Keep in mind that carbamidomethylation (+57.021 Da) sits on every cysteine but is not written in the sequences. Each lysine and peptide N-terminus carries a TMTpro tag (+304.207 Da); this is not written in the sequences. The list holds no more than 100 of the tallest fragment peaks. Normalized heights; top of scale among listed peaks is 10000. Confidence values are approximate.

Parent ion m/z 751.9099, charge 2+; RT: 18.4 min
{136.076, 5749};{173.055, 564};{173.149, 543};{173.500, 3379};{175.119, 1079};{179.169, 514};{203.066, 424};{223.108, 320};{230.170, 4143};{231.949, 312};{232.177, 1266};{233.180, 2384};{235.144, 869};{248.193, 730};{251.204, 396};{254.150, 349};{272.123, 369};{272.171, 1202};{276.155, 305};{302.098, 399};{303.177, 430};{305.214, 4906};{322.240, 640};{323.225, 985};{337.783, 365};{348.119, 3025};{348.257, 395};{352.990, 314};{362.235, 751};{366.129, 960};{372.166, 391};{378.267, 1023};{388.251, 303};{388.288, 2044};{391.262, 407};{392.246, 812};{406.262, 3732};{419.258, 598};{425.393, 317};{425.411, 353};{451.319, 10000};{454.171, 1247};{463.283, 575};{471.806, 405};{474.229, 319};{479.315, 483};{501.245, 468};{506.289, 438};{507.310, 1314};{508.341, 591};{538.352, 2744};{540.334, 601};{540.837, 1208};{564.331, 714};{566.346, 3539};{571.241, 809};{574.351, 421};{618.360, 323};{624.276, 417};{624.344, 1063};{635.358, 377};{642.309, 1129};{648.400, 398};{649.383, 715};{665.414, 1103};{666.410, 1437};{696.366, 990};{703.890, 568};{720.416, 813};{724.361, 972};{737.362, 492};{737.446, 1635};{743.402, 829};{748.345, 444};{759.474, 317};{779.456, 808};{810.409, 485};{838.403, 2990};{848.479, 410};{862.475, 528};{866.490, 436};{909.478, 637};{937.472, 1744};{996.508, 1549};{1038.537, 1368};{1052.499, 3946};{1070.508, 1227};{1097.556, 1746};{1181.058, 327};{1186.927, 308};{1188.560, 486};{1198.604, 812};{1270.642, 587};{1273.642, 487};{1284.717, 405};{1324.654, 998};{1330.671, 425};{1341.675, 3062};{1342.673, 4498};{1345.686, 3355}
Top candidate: TTGCNVDK
Certainty: 0.99
Molecular formula: C50[13C]14H109N13[15N]4O21S; Monoisotopic mass: 1501.8056 Da; Explained intensity: 36%; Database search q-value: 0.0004; Observed mass: 1501.805 Da; Residues whose order the peaks leave open: none
Peaks accounted for:
- 451.319: y1 +K
- 566.346: y2 +D
- 665.414: y3 +V
- 779.456: y4 +N
- 996.508: y6 +GC
- 1097.556: y7 +T
- 406.262: b1 +T
- 507.310: b2 +T
- 564.331: b3 +G
- 724.361: b4 +C
- 838.403: b5 +N
- 937.472: b6 +V
- 1052.499: b7 +D
- 378.267: a1
- 479.315: a2
- 696.366: a4
- 810.409: a5
- 909.478: a6
- 743.402: precursor-NH3(2+)
- 305.214: intact tag

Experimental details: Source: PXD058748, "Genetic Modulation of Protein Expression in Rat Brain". Sample source (organism): Rattus norvegicus. Sample details: material: whole brain. The peptides come from proteins digested with trypsin. These are HCD spectra acquired on Orbitrap Fusion.